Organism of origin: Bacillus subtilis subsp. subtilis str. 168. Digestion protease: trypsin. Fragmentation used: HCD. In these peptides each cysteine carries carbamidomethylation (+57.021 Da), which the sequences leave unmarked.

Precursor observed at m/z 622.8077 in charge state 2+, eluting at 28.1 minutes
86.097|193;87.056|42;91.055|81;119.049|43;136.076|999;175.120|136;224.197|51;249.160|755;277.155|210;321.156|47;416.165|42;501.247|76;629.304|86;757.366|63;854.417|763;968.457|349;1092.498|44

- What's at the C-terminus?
  It is arginine (R).

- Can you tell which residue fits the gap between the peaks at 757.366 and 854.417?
  Delta = 97.051; match: proline (P) (residue mass 97.053).

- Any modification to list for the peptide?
  No.

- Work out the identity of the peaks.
  y1 +R = 175.120, y3 +YY = 501.247, y4 +Q = 629.304, y5 +Q = 757.366, y6 +P = 854.417, y7 +N = 968.457, b2 +YL = 277.155, y2-17 = 321.156, a2 = 249.160, L/I immonium = 86.097, N immonium = 87.056, Y immonium = 136.076

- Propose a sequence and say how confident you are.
  YLNPQQYYR
Match confidence: confident
Alternatives: none close

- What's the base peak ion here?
  m/z 136.076 is assigned as Y immonium, that is, the immonium ion of tyrosine.